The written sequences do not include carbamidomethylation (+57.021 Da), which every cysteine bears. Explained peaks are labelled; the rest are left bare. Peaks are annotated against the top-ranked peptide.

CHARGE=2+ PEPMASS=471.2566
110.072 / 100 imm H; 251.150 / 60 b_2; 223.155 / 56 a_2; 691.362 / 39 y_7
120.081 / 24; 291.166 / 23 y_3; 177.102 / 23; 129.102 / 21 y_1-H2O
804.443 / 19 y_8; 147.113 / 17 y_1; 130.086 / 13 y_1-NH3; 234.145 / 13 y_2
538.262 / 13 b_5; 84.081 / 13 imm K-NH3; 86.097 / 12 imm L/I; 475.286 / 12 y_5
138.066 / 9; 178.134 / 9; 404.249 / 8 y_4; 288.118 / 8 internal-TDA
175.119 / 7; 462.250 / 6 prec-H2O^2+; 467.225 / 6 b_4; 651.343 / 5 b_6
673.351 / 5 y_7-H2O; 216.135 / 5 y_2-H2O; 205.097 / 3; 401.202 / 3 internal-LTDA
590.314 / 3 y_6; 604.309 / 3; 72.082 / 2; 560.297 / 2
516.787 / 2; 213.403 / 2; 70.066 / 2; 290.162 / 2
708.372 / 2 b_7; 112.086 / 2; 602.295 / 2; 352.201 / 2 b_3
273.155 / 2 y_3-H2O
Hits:
#1 HLTDALGSK 99%
Molecular formula: C40H68N12O14
Share of listed intensity explained: 83%
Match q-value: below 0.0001
Protein: Phosphopyruvate hydratase (eno, A0ACD4B373)
Residues: 296-304
Observed mass: 940.499 Da
Stretches of unproven order: none

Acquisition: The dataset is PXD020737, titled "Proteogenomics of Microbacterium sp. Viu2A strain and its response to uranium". The sample was obtained from Microbacterium sp. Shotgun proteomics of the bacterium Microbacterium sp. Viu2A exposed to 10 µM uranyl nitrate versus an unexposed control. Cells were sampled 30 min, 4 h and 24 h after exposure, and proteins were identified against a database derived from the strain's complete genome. Sample conditions: strain: Viu2A. Proteins were proteolysed with trypsin. Mass spectrometer: Q Exactive HF.